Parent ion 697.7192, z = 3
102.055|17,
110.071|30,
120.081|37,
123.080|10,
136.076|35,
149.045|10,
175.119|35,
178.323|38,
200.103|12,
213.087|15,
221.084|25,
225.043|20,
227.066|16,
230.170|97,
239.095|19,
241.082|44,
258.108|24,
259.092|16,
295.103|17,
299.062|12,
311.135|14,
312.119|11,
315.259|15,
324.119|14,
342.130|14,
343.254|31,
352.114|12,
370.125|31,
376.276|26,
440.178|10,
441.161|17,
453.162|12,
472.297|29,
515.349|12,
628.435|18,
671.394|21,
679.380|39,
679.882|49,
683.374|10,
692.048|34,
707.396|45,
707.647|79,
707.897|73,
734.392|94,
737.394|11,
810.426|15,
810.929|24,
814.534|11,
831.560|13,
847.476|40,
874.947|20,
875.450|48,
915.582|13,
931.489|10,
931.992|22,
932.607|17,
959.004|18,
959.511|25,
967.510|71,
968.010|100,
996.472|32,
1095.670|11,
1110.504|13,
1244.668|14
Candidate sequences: {"(+229.16)-IEFDIC(+45.99)YTSVLK(+229.16)R": "very high, 99%"}
Monoisotopic mass: 2090.1310 Da
Share of listed intensity explained: 41%
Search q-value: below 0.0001
Organism: Mus musculus
Precursor neutral mass: 2090.136 Da
Annotation: 175.12: y1; 831.56: y5; 932.61: y6; 1095.67: y7; 1244.67: y8; 679.38: y9++; 810.43: y11++; 874.95: y12++; 343.25: b1; 472.30: b2; 734.39: b4; 847.48: b5; 996.47: b6; 515.35: y2-NH3; 628.44: y3-NH3; 814.53: y5-NH3; 915.58: y6-NH3; 315.26: a1; 102.06: imm E; 120.08: imm F; 136.08: imm Y; 230.17: cleaved tag; 679.88: y9++ isotope; 810.93: y11++ isotope

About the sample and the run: Sample species: Mus musculus. Sample details: strain: C57BL/6J; material: quadriceps muscle; extract: TiO2 phosphopeptide enrichment (acetyl-lysine flow-through); sex: male; mixed groups: young, aged, aged + Corylin, pooled reference. Enzyme: trypsin. Instrument used: Orbitrap Fusion Lumos.